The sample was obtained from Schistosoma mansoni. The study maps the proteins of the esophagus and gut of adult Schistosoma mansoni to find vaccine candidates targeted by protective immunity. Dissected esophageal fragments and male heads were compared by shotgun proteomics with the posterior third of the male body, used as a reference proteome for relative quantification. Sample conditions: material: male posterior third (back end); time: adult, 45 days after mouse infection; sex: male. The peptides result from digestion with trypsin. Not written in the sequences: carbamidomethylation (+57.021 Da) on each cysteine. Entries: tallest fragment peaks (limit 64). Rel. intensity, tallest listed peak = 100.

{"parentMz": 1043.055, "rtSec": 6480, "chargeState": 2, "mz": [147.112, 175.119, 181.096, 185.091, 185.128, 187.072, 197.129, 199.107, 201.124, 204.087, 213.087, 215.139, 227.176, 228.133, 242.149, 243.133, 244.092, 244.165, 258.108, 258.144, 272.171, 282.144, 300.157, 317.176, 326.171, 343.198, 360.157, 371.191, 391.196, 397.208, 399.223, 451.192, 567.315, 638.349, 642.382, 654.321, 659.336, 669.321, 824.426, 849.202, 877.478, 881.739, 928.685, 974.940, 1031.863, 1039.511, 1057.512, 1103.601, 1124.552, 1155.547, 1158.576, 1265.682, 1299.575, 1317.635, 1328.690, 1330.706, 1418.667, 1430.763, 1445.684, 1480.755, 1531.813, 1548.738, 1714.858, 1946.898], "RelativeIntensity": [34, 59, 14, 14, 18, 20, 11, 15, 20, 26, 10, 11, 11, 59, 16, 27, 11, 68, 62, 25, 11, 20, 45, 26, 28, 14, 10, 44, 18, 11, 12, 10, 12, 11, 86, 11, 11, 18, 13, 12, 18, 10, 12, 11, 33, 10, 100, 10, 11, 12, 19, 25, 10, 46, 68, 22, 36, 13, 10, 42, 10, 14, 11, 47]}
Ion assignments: y1 147.112, y2 244.165, y6 642.382, y13 1328.690, b3 258.108, b4 371.191, b7-18 638.349, b12-18 1124.552, a4 343.198, GEL-18 internal 282.144, GEL internal 300.157, TSLP internal 399.223
Plausible peptides:
#1 AGELLATTPSNSTSLPTTVPK (confidence 90%)
Mods: none; Molecular formula: C90H153N23O33; Theoretical neutral mass: 2084.1001 Da; Cleavages seen: 6 of 20; Source protein: Ubx6(Yeast)-related (G4VBJ2); Protein positions: 196-216; Precursor neutral mass: 2084.095 Da